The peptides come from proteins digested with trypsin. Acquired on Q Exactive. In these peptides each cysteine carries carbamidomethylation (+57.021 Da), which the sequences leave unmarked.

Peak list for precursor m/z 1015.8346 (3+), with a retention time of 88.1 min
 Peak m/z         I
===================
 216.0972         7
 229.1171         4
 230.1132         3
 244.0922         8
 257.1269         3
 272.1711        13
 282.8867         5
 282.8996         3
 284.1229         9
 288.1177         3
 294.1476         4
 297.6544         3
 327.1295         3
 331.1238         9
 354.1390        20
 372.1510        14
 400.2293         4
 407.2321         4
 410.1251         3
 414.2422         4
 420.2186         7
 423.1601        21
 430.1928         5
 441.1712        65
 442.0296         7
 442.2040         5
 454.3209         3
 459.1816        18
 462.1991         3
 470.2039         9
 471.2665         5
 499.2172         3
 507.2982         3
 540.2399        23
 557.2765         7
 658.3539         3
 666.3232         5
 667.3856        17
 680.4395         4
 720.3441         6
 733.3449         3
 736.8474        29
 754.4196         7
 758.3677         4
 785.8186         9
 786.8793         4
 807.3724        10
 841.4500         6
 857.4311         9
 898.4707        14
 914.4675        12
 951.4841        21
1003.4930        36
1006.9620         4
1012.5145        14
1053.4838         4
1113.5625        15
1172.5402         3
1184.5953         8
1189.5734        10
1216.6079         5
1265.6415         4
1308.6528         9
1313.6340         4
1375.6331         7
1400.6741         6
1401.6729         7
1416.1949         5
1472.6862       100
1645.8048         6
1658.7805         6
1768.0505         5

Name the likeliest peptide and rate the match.
SQDVSVAARPSPSSYLSEATNGSSPVAQPR
Estimated probability: 0.99

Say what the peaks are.
216.0972 (b2) | 272.1711 (y2) | 288.1177 (int SEA) | 331.1238 (b3) | 400.2293 (y3) | 430.1928 (b4) | 471.2665 (y4) | 499.2172 (b5-H2O) | 667.3856 (y6) | 754.4196 (y7) | 758.3677 (b8) | 841.4500 (y8) | 898.4707 (y9) | 914.4675 (b9) | 1012.5145 (y10) | 1113.5625 (y11) | 1184.5953 (y12) | 1308.6528 (y26 2+) | 1313.6340 (y13) | 1400.6741 (y14) | 1401.6729 (y14 M+1) | 1645.8048 (b16)

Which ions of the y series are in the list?
y2, y3, y4, y6, y7, y8, y9, y10, y11, y12, y13, y14 and y26.

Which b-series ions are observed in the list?
b2, b3, b4, b8, b9 and b16.

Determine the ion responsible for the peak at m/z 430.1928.
It is b4 at m/z 430.1928: the first 4 residues (SQDV), charge 1+.

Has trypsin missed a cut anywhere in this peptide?
No, none.